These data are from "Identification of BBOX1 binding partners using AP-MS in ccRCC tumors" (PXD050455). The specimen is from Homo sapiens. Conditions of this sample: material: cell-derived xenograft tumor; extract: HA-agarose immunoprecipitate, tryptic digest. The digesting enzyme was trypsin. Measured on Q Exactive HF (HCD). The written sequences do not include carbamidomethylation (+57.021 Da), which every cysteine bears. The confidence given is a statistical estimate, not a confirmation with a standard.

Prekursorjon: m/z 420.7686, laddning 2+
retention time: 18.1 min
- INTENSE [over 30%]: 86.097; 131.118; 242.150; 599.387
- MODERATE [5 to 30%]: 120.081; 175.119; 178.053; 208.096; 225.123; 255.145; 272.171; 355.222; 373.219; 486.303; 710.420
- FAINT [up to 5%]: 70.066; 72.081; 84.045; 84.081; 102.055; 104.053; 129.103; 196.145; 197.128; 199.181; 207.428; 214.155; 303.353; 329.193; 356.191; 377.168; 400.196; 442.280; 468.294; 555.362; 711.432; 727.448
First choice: LQILTPR (very high, 99%)
Chemical formula: C38H69N11O10
Mass error: -0.3 ppm
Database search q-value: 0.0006
Source protein: Zinc finger protein 185 (ZNF185, O15231)
Protein positions: 285-291
Species: Homo sapiens
Precursor neutral mass: 839.523 Da
Residues the ladder does not order: none
Peak labels: [(70.066, "immonium P"), (84.045, "immonium Q-NH3"), (86.097, "immonium L/I"), (175.119, "y1"), (214.155, "a2"), (225.123, "b2-NH3"), (242.150, "b2"), (255.145, "y2-NH3"), (272.171, "y2"), (355.222, "y6-H2O++"), (356.191, "y3-NH3"), (373.219, "y3"), (468.294, "y4-H2O"), (486.303, "y4"), (599.387, "y5"), (710.420, "y6-NH3"), (727.448, "y6")]